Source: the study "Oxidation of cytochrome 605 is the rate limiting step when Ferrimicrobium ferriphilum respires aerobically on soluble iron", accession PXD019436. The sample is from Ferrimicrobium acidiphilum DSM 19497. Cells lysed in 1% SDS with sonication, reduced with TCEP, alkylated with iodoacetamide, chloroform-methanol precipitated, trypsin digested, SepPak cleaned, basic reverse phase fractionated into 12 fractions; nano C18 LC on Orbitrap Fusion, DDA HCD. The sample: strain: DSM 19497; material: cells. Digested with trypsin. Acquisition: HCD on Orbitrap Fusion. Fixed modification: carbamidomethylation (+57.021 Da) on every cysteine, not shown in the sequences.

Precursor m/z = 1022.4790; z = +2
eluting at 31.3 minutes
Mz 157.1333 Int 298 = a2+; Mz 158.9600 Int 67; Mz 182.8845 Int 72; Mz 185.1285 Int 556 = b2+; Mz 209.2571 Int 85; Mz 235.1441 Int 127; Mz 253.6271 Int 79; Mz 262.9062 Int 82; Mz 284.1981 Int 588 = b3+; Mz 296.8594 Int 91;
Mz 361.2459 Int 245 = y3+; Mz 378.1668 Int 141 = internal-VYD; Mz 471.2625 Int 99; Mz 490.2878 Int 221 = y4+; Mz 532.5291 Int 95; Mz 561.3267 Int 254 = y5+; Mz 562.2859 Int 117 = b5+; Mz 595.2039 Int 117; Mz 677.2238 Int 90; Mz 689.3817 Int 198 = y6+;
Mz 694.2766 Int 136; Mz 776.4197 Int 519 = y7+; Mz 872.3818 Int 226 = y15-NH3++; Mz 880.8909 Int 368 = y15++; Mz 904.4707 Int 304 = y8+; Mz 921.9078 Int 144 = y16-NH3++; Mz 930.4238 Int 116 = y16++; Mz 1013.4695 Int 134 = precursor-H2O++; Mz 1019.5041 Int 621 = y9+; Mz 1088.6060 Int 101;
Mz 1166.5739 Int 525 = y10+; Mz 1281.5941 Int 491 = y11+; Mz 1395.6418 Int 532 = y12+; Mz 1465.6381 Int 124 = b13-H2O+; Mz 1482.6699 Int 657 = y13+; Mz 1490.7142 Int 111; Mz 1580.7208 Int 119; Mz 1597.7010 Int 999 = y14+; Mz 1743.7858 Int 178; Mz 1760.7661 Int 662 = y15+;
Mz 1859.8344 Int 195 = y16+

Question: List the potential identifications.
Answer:
1. AIVYDSNDFDQSQAETLK 99%

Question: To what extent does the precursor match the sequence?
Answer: The deviation from the calculated m/z of 1022.4789 is +0.1 ppm.